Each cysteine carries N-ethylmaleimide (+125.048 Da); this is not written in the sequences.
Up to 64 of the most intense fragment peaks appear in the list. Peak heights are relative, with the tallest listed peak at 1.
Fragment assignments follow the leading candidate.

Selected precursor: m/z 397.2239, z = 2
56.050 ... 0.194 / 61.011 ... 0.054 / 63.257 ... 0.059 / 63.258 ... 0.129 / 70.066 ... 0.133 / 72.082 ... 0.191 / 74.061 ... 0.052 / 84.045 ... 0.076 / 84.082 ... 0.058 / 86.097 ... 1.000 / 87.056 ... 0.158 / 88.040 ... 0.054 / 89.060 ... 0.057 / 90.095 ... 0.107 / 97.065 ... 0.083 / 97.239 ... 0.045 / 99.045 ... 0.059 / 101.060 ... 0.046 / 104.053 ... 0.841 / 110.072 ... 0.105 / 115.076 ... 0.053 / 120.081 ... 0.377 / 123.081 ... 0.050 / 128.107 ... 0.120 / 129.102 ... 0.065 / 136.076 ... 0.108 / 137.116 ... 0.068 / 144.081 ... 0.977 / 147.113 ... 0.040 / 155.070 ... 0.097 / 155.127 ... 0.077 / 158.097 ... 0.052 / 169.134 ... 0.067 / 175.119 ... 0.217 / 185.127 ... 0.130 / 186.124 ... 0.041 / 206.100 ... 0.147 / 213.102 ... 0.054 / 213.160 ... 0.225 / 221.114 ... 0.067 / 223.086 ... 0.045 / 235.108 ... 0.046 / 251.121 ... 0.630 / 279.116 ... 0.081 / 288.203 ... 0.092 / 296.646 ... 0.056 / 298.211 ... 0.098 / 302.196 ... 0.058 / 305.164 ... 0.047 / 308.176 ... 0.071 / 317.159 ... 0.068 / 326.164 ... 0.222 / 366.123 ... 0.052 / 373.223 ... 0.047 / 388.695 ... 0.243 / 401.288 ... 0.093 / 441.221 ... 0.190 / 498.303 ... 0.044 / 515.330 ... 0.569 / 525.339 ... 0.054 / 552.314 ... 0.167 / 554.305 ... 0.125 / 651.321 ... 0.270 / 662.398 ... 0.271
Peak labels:
175.119  y1
288.203  y2
401.288  y3
515.330  y5
662.398  y6
279.116  b2
498.303  y5-NH3
251.121  a2
86.097  L/I immonium
104.053  M immonium
120.081  F immonium
Ranked matches:
  MFGGLLR | 0.95
PTMs: none
Chemical formula: C36H60N10O8S
Error: +2.0 ppm
Matched intensity: 41%
Cleavages seen: 5 of 6
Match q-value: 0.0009
Neutral mass: 792.433 Da
Residues the ladder does not order: none

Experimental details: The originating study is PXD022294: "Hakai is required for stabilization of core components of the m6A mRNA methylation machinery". The specimen is from Drosophila melanogaster. The sample: strain: S2R+; material: cells; silac mix: Hakai knockdown (heavy) vs lacZ control knockdown (light), forward. Enzyme used for proteolysis: trypsin. Instrument: Q Exactive Plus; fragmentation: HCD.